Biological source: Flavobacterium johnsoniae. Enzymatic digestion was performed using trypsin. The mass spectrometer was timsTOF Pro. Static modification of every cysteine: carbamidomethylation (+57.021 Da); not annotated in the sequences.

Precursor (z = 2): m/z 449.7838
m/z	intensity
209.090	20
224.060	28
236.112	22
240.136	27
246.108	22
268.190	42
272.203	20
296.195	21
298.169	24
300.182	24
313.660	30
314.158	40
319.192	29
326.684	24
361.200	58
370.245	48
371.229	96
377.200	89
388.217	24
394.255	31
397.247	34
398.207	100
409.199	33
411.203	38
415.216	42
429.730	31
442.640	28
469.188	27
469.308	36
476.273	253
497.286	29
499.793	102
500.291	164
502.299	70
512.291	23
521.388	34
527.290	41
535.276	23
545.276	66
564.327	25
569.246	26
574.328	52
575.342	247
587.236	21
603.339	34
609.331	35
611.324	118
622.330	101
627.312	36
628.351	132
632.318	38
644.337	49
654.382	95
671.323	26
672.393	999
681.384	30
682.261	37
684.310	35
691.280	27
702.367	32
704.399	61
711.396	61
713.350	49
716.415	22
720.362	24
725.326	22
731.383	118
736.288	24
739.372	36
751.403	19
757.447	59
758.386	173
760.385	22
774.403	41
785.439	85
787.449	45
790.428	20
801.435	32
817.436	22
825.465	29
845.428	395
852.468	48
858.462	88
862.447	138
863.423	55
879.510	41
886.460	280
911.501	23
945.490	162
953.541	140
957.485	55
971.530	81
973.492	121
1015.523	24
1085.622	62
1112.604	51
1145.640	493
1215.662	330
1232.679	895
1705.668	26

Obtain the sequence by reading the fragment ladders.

The neutral mass is 897.553 Da for the 2+ precursor at m/z 449.7838.

Here is the y series, read from the C-terminus and starting from water plus a proton (19.018):
y(n) 377.200: +358.182 = an unread stretch
y(n) 476.273: +99.073 = V
y(n) 575.342: +99.069 = V
y(n) 672.393: +97.051 = P
Subtract the last y ion from the whole peptide (MH+): 226.17 = maybe L/I + L/I

Sequence with mass gaps: (226.17 Da)PVV(358.182 Da).

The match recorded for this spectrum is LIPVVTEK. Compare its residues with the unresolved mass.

226.17: LI, 226.168 by calculation
358.182: TEK, 358.185 by calculation
Peptide mass: 897.554 Da (calculated).

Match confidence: strong
Ions assigned: 377.200 is y3; 476.273 is y4; 575.342 is y5; 654.382 is y6-H2O; 672.393 is y6